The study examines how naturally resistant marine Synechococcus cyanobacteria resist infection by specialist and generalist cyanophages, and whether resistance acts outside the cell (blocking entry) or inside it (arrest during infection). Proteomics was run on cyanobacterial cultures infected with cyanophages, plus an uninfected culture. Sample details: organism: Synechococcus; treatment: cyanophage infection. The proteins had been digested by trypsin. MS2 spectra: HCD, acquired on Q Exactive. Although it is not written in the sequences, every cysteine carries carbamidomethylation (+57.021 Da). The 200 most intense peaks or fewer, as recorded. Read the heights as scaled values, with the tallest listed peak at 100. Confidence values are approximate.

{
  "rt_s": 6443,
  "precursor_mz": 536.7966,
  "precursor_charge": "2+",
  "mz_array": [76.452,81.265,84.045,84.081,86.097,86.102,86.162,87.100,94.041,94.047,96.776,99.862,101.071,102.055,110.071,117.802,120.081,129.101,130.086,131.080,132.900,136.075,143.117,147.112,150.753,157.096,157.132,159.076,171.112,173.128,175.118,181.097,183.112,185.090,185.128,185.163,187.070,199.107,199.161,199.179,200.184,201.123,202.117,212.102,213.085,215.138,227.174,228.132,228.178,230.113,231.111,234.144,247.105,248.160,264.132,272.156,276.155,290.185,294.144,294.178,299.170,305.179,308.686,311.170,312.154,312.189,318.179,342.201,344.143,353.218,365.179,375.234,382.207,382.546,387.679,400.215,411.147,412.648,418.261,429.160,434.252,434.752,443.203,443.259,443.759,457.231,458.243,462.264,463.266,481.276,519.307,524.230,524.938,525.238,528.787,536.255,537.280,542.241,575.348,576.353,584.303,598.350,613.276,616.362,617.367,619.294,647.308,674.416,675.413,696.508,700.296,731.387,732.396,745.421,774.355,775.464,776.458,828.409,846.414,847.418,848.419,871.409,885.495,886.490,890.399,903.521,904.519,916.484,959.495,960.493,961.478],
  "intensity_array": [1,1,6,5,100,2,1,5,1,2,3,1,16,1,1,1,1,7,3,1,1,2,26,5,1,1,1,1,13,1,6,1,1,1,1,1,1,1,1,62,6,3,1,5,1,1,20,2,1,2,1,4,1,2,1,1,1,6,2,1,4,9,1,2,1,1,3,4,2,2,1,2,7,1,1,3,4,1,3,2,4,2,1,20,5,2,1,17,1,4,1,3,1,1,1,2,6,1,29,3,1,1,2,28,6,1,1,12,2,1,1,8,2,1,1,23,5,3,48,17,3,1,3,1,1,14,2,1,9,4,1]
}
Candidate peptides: {"LLDDPTIASK": 0.99}
Modifications: none; Elemental formula: C47H81N11O17; Calculated monoisotopic mass: 1071.5812 Da; Matched intensity: 56%; Bonds covered: 9 of 9
Peak assignments: y1 +K 147.112; y2 +S 234.144; y3 +A 305.179; y4 +I 418.261; y5 +T 519.307; y6 +P 616.362; y6++ 308.686; y7 +D 731.387; y8 +D 846.414; y9 +L 959.495; b2 +LL 227.174; b3 +D 342.201; b4 +D 457.231; y1-H2O 129.101; y1-NH3 130.086; y6-H2O 598.350; y8-H2O 828.409; a2 199.179; AS-CO internal 131.080; IA-CO internal 157.132; AS internal 159.076; PT-CO internal 171.112; PT-H2O internal 181.097; DP-CO internal 185.090; IA internal 185.128; PT internal 199.107; DP internal 213.085; TI internal 215.138; IAS internal 272.156; PTI-H2O internal 294.178; PTI internal 312.189; LDD internal 344.143; DDPT internal 429.160; imm(K-NH3) 84.081; imm(L/I) 86.097; imm(L/I) 13C 87.100; a2 13C 200.184; b2 13C 228.178; y6 13C 617.367; y7 13C 732.396; y8 13C 847.418; y8 13C2 848.419; y9 13C 960.493